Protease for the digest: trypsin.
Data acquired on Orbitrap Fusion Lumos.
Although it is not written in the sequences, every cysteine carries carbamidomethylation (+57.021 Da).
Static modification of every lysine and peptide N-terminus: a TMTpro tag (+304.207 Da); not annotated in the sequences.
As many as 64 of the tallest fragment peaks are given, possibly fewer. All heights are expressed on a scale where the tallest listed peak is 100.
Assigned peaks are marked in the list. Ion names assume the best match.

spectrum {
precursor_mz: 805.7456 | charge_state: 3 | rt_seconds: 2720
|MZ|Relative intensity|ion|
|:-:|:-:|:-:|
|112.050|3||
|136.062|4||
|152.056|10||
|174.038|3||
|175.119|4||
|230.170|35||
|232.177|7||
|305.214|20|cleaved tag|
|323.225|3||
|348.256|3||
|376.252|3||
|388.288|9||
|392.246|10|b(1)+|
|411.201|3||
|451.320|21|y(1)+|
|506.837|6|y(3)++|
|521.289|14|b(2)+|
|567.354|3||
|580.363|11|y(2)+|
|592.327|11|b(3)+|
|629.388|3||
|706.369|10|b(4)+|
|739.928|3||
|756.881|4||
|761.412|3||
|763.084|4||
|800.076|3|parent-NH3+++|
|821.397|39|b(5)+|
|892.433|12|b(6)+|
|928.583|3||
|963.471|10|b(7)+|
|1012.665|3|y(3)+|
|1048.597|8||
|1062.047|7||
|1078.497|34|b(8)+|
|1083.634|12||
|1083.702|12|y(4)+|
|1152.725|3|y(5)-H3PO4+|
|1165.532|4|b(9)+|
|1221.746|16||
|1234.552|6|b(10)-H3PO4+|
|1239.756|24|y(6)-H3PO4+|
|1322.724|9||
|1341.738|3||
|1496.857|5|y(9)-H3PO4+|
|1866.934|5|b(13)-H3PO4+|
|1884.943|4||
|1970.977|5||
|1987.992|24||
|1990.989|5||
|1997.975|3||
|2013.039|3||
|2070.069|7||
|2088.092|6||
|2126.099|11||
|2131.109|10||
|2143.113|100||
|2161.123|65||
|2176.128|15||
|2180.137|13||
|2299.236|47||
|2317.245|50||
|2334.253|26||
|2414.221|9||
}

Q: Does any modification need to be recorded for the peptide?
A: Yes, it carries phosphorylation on S10.

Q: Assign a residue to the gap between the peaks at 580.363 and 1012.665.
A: They sit 432.302 apart, and that matches lysine (K) with a TMTpro tag (residue mass 432.302).

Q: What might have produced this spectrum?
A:
1. SEANDAADSS[Phospho]AKEK | 0.95

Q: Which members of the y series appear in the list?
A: y1, y2, y3 and y4.

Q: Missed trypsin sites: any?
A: 1 missed: after K12.

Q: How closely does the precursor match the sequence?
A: Referenced to the computed m/z of 805.7455, the error is +0.1 ppm.